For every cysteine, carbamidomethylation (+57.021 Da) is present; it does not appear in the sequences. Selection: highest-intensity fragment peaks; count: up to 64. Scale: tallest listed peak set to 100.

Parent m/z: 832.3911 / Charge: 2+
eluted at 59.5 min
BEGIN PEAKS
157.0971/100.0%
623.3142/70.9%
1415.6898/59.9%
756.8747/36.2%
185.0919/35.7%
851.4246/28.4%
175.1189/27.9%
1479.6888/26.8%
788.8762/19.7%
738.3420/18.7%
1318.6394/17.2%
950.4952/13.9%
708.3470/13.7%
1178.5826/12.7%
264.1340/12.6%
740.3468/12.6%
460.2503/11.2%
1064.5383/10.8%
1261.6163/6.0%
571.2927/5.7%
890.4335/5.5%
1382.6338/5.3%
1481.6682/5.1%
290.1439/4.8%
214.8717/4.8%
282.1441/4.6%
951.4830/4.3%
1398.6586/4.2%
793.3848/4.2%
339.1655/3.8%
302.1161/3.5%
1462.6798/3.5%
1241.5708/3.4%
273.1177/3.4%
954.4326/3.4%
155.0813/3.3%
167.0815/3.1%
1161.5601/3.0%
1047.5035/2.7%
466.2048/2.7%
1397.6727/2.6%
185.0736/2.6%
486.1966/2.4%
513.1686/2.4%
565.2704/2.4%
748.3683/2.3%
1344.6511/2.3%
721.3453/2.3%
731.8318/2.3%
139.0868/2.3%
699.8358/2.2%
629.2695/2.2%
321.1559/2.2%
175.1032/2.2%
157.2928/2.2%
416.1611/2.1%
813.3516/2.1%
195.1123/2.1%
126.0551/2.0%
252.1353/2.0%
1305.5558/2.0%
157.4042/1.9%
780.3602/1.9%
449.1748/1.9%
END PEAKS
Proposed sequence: SPPGM(+15.99)NNVLDYGLDR 99%
Elemental formula: C70H110N20O25S
Theoretical neutral mass: 1662.7672 Da
Precursor mass error: +0.3 ppm
Explained intensity: 88%
Bond coverage: 13 of 14
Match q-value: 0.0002
Protein match: Regulator of G-protein signaling 9 (Rgs9, O54828)
Neutral mass: 1662.768 Da
Order not fixed by the main ion series: G12-L13
Interpreted peaks: 157.10 = a2, 623.31 = y5, 1415.69 = y13-CH4SO, 756.87 = y14-CH4SO 2+, 185.09 = b2, 851.42 = y7, 175.12 = y1, 1479.69 = y13, 788.88 = y14 2+, 738.34 = y6, 1318.64 = y12-CH4SO, 950.50 = y8, 708.35 = y13-CH4SO 2+, 1178.58 = y10, 264.13 = b3-H2O, 740.35 = y13 2+, 460.25 = y4, 1064.54 = y9, 1261.62 = y11-CH4SO, 1382.63 = y12, 290.14 = y2, 282.14 = b3, 339.17 = b4, 302.12 = internal PGM(+15.99), 273.12 = y2-NH3, 155.08 = internal PG, 167.08 = b2-H2O, 1161.56 = y10-NH3, 1047.50 = y9-NH3, 486.20 = b5, 731.83 = y13-NH3 2+, 629.27 = internal PGM(+15.99)NNV, 321.16 = b4-H2O, 416.16 = internal PGM(+15.99)N, 813.35 = b8, 195.11 = internal PP, 252.14 = internal PPG, 780.36 = y14-NH3 2+

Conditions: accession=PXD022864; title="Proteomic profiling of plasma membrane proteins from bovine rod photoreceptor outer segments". The study covers Bos taurus and Mus musculus. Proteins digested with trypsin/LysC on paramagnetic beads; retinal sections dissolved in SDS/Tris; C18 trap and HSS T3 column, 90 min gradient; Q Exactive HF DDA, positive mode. Experimental condition: material: retina serial section; section number: 2. The proteins were cleaved with trypsin. Fragmentation: HCD; instrument: Q Exactive HF.